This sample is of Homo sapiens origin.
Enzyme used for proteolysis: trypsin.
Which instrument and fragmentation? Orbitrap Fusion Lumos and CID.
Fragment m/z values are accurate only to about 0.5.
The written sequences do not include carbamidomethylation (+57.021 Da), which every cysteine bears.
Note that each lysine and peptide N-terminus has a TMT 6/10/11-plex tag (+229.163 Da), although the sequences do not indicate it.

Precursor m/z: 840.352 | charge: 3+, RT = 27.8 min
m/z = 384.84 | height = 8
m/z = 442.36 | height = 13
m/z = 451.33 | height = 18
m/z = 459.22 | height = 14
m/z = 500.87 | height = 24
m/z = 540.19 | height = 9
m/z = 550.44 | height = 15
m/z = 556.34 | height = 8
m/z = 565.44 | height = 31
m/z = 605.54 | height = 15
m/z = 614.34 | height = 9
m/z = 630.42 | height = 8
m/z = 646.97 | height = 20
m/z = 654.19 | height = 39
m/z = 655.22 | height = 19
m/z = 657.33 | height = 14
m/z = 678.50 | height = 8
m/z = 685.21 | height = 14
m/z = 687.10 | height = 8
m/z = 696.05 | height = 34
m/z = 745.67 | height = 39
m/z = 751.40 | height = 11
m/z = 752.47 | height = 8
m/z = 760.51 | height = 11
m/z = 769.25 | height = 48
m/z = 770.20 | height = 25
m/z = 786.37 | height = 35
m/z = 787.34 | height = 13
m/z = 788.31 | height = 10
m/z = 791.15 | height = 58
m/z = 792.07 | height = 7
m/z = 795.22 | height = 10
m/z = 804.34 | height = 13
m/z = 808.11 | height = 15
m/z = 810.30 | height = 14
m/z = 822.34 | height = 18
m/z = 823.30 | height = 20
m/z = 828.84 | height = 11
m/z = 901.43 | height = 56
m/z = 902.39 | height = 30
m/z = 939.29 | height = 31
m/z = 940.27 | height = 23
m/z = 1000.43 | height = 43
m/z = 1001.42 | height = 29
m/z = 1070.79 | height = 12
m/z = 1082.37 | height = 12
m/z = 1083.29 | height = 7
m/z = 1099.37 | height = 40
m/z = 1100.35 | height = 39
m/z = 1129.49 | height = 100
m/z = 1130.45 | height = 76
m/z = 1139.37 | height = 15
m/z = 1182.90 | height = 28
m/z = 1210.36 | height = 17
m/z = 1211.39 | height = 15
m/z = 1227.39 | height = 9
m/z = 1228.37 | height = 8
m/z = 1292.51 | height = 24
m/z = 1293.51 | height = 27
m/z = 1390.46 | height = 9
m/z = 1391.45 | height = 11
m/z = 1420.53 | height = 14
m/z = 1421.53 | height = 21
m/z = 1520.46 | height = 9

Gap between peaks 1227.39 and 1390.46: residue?
The interval measures 163.07 and matches tyrosine (Y), residue mass 163.06.

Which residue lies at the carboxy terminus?
Histidine, i.e. H.

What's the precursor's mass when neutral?
A neutral mass of 2518.034 Da follows from (m/z − 1.00728) × 3.

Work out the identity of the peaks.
{"1129.49": "b8", "1130.45": "b8 isotope", "791.15": "b11++", "901.43": "b6", "769.25": "y6", "1000.43": "b7", "1099.37": "y9", "654.19": "y5", "786.37": "b5", "696.05": "y11++", "565.44": "b8++", "939.29": "y8", "902.39": "b6 isotope", "1001.42": "b7 isotope", "1182.90": "b18++", "770.20": "y6 isotope", "1292.51": "b9", "940.27": "y8 isotope", "646.97": "b9++", "823.30": "y7-NH3", "655.22": "y5 isotope", "822.34": "y7-H2O", "451.33": "b6++", "1210.36": "y10-NH3", "550.44": "y9++", "1211.39": "y10-NH3 isotope", "1139.37": "b17++", "1420.53": "b10", "459.22": "b2", "657.33": "b4", "810.30": "y13++", "787.34": "b5 isotope", "1082.37": "y9-NH3", "760.51": "y12++", "614.34": "y10++", "540.19": "y4", "1390.46": "y11", "1227.39": "y10", "556.34": "b3", "1228.37": "y10 isotope", "1083.29": "y9-NH3 isotope"}

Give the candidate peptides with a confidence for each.
DNPTEDVEYQCVADNCHSH (secure)